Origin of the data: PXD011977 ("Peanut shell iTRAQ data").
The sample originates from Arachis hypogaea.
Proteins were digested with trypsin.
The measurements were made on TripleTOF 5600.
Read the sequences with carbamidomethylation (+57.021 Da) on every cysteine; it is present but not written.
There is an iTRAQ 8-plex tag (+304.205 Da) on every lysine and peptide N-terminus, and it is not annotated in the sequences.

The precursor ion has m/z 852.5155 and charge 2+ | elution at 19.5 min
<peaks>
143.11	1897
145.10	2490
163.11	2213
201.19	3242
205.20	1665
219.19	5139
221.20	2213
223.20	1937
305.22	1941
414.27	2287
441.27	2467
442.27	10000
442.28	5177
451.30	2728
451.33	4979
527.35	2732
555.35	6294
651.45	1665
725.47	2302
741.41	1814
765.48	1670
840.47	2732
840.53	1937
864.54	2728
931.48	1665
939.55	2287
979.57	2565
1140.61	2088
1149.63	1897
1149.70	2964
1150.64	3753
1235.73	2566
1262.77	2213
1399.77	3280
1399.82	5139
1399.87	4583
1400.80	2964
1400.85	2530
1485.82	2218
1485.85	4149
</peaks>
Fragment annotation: 414.27 a1+, 442.27 b1+, 451.33 y1+, 527.35 a2+, 555.35 b2+, 725.47 b4+, 765.48 y4+, 864.54 y5+, 939.55 b6+, 979.57 y6+, 1140.61 b8+, 1235.73 b9-H2O+, 1262.77 y9+
Top hit: HIGIDVNSIK [0.99]
PTMs: only the fixed ones
Formula: C62[13C]14H130N20[15N]2O21
Calculated mass: 1703.0191 Da
Precursor error: -1.6 ppm
Explained intensity: 37%
Bonds covered: 7 of 9
Precursor neutral mass: 1703.016 Da